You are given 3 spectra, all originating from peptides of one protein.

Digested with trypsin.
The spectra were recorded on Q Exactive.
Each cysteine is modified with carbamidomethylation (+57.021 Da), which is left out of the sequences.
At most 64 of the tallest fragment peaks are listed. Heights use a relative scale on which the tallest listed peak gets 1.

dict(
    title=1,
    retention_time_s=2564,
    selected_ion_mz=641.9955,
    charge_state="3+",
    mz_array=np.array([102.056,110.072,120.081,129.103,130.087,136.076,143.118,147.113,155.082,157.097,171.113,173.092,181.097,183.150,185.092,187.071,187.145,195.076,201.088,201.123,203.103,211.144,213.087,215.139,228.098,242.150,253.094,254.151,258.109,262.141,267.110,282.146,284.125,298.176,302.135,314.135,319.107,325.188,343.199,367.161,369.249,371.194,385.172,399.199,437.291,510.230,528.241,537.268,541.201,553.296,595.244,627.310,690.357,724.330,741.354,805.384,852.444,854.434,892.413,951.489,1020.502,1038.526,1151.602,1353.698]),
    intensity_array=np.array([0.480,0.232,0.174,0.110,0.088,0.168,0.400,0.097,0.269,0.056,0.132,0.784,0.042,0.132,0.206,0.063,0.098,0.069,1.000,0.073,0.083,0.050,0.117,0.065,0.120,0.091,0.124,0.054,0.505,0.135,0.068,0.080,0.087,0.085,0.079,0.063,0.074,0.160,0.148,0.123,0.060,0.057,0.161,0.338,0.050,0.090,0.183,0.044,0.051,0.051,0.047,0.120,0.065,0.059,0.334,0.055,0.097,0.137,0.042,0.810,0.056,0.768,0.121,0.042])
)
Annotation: {"147.113": "y1", "262.141": "y2", "399.199": "y3", "528.241": "y4", "627.310": "y5", "741.354": "y6", "854.434": "y7", "951.489": "y8", "1038.526": "y9", "1151.602": "y10", "1353.698": "y12", "201.088": "b2", "258.109": "b3", "371.194": "b4", "129.103": "y1-18", "130.087": "y1-17", "510.230": "y4-18", "724.330": "y6-17", "1020.502": "y9-18", "173.092": "a2", "343.199": "a4", "143.118": "internal GI-28", "157.097": "internal SP-28", "171.113": "internal GI", "183.150": "internal PI-28", "185.092": "internal SP", "187.071": "internal EG", "187.145": "internal TI-28", "201.123": "internal IS", "203.103": "internal TT", "211.144": "internal PI", "215.139": "internal TI", "242.150": "internal GIA", "253.094": "internal HD", "267.110": "internal EH", "284.125": "internal AET-18", "298.176": "internal ISP", "302.135": "internal AET", "325.188": "internal PIN", "553.296": "internal PINVE", "690.357": "internal PINVEH", "102.056": "imm(E)", "110.072": "imm(H)"}
Likeliest peptide: AEGIAETTISPINVEHDK, probability 99%

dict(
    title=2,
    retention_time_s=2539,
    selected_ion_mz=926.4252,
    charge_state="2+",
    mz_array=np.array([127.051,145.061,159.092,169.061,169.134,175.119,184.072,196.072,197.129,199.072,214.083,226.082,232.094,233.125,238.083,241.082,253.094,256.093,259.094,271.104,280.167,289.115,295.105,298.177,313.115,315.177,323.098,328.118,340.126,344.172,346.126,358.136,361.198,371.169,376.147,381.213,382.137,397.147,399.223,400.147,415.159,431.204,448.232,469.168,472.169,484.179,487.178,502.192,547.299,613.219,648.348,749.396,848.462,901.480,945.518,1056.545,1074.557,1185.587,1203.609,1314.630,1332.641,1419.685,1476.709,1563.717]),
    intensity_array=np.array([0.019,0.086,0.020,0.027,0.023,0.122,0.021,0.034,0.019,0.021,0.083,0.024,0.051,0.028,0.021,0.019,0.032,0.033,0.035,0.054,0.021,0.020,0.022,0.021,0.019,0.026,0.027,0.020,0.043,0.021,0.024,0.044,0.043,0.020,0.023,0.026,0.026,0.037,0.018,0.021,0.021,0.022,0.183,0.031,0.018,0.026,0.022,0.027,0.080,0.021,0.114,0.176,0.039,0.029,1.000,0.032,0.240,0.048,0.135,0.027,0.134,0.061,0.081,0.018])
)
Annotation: {"175.119": "y1", "361.198": "y2", "448.232": "y3", "547.299": "y4", "648.348": "y5", "749.396": "y6", "848.462": "y7", "945.518": "y8", "1074.557": "y9", "1203.609": "y10", "1332.641": "y11", "1419.685": "y12", "1476.709": "y13", "1563.717": "y14", "145.061": "b2", "232.094": "b3", "289.115": "b4", "376.147": "b5", "344.172": "y2-17", "431.204": "y3-17", "1056.545": "y9-18", "1185.587": "y10-18", "1314.630": "y11-18", "127.051": "b2-18", "214.083": "b3-18", "271.104": "b4-18", "358.136": "b5-18", "415.159": "b6-18", "502.192": "b7-18", "169.134": "internal PV-28", "197.129": "internal PV", "241.082": "internal EE-18", "259.094": "internal EE", "280.167": "internal PVT-18", "298.177": "internal PVT", "346.126": "internal SEE", "399.223": "internal PVTT", "159.092": "imm(W)"}
Likeliest peptide: GSSGSGSEEEPVTTVSWR, probability 99%

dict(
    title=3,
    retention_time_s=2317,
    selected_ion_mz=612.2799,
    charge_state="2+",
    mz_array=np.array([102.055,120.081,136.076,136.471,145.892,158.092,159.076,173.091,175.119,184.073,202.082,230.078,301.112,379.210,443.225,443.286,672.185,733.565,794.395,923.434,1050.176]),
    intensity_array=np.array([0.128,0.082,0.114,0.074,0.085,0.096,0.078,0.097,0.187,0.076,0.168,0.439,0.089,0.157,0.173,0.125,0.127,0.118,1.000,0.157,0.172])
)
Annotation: {"175.119": "y1", "379.210": "y3", "794.395": "y7", "923.434": "y8", "230.078": "b2", "301.112": "b3", "158.092": "y1-17", "202.082": "a2", "102.055": "imm(E)", "120.081": "imm(F)"}
Likeliest peptide: NDAEGCVVGFR, probability 99%

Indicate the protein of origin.
BIG2 domain-containing protein (HMPREF9195_01291, A0AA87NSU6, Treponema medium).

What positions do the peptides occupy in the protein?
AEGIAETTISPINVEHDK (231-248), GSSGSGSEEEPVTTVSWR (383-400), NDAEGCVVGFR (573-583).

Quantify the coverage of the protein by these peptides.
Of 604 residues, they cover 47 (8%).